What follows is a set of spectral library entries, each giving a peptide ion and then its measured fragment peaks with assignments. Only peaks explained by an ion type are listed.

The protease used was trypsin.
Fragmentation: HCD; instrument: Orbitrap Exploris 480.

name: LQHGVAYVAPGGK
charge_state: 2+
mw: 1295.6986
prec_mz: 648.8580
moz: [110.072, 129.103, 195.090, 204.135, 225.124, 242.152, 261.156, 294.158, 340.199, 358.210, 361.201, 379.210, 429.248, 436.233, 528.288, 535.302, 583.812, 606.341, 691.386, 762.417, 769.405, 861.486, 868.471, 918.509, 939.505, 1055.567]
y: [301, 82, 83, 69, 51, 101, 89, 70, 58, 798, 57, 201, 210, 65, 1000, 100, 91, 74, 95, 214, 102, 92, 90, 360, 164, 249]
ann: ["imm H", "y1-H2O", "int. HG", "y2", "b2-NH3", "b2", "y3", "int. HGV", "y4-H2O", "y4", "b3-H2O", "b3", "y5", "b4", "y11++", "b5", "y12-NH3++", "b6", "y7", "y8", "b7", "y9", "b8", "y10", "b9", "y11"]
Certainty: confident